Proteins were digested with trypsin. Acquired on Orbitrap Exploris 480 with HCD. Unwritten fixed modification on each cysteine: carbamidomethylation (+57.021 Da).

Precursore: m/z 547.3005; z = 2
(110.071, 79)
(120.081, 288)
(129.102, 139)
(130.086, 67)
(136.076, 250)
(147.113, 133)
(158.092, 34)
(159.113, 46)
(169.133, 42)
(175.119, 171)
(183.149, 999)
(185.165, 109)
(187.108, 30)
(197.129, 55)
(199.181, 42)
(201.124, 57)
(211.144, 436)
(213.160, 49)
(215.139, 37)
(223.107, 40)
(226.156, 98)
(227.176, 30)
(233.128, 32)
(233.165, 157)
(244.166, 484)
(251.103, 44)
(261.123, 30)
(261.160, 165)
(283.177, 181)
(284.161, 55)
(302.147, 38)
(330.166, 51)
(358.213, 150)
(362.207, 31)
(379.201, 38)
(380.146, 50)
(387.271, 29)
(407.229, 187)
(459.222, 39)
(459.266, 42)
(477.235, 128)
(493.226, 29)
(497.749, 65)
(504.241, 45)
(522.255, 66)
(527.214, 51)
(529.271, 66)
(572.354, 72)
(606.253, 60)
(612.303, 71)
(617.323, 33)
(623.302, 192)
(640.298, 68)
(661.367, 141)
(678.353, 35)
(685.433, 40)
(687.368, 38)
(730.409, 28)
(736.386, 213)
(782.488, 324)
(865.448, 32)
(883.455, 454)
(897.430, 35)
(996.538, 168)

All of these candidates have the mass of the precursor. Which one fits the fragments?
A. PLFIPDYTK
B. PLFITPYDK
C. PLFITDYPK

Choice C (PLFITDYPK).

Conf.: 99%
Peak identities: {"a2": 183.149, "y2": 244.166, "y7": 883.455, "b2": 211.144, "F immonium": 120.081, "Y immonium": 136.076, "y6": 736.386, "y5": 623.302, "y3": 407.229, "y8": 996.538, "internal LF": 261.160, "internal LF-CO": 233.165, "b3": 358.213, "y1-H2O": 129.102, "y1": 147.113, "internal FITD": 477.235, "y2-H2O": 226.156, "y1-NH3": 130.086, "y4": 522.255, "internal IT-H2O": 197.129, "internal ITD": 330.166, "internal TDY": 380.146, "y4-H2O": 504.241, "b6": 687.368, "internal IT": 215.139, "y7-H2O": 865.448, "internal YP-CO": 233.128, "internal FIT": 362.207, "internal YP": 261.123, "internal ITDY": 493.226}